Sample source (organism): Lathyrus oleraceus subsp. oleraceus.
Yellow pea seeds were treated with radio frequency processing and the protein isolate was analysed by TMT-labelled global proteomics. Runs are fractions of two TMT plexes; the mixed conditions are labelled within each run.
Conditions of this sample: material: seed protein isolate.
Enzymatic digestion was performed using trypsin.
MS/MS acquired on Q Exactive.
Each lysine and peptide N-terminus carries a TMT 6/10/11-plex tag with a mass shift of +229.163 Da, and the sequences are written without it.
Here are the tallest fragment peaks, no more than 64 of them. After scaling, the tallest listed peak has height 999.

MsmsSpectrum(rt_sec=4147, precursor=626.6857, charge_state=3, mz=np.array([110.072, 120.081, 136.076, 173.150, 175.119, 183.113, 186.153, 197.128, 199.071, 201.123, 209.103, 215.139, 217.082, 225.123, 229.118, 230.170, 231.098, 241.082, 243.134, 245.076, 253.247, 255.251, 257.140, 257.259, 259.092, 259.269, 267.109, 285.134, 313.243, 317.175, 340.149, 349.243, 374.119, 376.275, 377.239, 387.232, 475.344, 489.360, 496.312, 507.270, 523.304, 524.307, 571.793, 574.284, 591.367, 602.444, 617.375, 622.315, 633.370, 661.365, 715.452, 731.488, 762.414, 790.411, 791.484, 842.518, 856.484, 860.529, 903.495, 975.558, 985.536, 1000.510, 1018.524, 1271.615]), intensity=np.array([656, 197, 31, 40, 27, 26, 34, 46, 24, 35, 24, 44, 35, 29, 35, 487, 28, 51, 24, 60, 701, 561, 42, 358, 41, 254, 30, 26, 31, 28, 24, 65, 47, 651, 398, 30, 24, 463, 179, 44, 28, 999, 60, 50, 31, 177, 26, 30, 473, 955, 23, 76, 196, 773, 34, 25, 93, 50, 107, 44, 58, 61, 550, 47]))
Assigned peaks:
mz,ion
376.275,y1 +K
489.360,y2 +L
602.444,y3 +L
731.488,y4 +E
860.529,y5 +E
975.558,y6 +D
377.239,b1 +F
524.307,b2 +F
661.365,b3 +H
790.411,b4 +E
903.495,b5 +L
1018.524,b6 +D
574.284,b7++ +E
842.518,y5-H2O
1000.510,b6-H2O
349.243,a1
496.312,a2
633.370,a3
762.414,a4
201.123,LD-CO internal
215.139,EL-CO internal
217.082,DE-CO internal
225.123,EL-H2O internal
229.118,LD internal
231.098,EE-CO internal
241.082,EE-H2O internal
243.134,EL internal
245.076,DE internal
257.140,FH-CO internal
259.092,EE internal
267.109,HE internal
285.134,FH internal
374.119,DEE internal
110.072,imm(H)
120.081,imm(F)
230.170,cleaved tag
Potential peptides:
- FFHELDEELLK, probability 99%
PTMs: only the fixed ones
Precursor mass error: +0.7 ppm
Explained intensity: 75%
Cleavages seen: 10 of 10
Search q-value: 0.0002
Observed mass: 1877.035 Da